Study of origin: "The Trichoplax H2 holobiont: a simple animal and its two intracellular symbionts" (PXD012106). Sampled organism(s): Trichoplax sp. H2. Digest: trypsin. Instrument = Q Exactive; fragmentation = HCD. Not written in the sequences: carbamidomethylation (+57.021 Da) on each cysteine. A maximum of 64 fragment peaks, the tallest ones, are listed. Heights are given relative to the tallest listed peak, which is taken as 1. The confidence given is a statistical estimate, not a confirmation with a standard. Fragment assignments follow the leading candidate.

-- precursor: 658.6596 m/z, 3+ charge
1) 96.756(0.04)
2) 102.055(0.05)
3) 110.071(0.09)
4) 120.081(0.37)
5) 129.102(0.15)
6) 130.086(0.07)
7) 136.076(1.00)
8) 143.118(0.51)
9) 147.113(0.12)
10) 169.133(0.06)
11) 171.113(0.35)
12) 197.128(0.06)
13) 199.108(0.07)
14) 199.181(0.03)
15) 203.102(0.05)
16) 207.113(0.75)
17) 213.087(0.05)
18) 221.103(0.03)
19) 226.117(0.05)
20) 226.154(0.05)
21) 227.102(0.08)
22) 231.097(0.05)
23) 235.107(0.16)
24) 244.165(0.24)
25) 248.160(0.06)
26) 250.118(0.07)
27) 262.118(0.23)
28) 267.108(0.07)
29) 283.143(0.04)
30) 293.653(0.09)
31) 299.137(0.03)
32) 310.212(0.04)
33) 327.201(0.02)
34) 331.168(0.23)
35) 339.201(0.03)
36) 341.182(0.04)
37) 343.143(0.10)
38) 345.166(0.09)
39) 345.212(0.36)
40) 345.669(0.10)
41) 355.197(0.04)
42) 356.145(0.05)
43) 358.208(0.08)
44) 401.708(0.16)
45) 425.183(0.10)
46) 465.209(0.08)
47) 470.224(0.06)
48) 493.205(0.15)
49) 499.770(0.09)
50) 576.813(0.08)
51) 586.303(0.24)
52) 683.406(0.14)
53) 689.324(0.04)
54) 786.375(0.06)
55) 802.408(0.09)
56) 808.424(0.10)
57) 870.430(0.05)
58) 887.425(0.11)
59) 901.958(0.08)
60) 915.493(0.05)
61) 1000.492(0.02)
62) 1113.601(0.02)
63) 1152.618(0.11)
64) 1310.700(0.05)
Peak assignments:
  147.113 y1
  248.160 y2
  345.212 y3
  683.406 y6
  1152.618 y10
  576.813 y10++
  870.430 y14++
  235.107 b2
  129.102 y1-H2O
  130.086 y1-NH3
  327.201 y3-H2O
  207.113 a2
  171.113 internal PT-CO
  199.108 internal PT
  213.087 internal DP
  226.117 internal PQ
  227.102 internal PE
  262.118 internal FN
  339.201 internal PQI
  341.182 internal KDP
  355.197 internal PEK
  425.183 internal YFN
  470.224 internal PEKD
  102.055 imm E
  120.081 imm F
  136.076 imm Y
Proposed sequence: AYFNYYPEKDPQIPTK (confidence 0.90)
PTMs: none; Chemical formula: C94H132N20O27; Matched intensity: 56%; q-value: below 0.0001; Source protein: MAGUK p55 subfamily member 2 (TRIADDRAFT_63748, B3RRY4); Measured neutral mass: 1972.957 Da